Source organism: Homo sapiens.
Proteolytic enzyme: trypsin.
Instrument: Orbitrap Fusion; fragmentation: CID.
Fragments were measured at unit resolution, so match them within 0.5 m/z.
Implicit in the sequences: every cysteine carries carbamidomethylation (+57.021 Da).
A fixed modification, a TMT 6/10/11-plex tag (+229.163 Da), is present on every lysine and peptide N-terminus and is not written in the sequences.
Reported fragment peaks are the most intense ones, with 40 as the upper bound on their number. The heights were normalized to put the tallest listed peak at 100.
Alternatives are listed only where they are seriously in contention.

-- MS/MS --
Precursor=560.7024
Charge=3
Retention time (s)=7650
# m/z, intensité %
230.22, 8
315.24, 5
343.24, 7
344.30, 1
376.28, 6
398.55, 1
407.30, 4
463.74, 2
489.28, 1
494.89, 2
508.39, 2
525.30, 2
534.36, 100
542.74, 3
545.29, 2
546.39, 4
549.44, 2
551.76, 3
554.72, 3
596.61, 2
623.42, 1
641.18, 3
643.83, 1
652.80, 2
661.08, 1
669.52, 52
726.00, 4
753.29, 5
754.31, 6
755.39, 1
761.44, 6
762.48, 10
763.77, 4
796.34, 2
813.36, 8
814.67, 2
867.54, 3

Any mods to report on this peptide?
None to report.

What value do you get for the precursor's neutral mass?
Computed: 1679.085 Da. Method: (m/z − 1.00728) × 3.

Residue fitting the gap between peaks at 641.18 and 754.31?
Measured gap 113.13 versus residue mass 113.08: a match to leucine or isoleucine (L/I).

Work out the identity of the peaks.
y5+ = 813.36, y5++ = 407.30, y8+++ = 376.28, y10++ = 669.52, b1+ = 343.24, b4+ = 641.18, b5+ = 754.31, b6+ = 867.54, a1+ = 315.24, b5+ isotope = 755.39

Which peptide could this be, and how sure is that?
IPNSIIPALKR
Assignment confidence: 0.99

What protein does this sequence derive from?
Lysophospholipid acyltransferase 5 (LPCAT3, Q6P1A2), residues 223 to 233.

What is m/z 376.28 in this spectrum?
m/z 376.28 is identified as y8+++, representing the last 8 residues (SIIPALKR), charge 3+.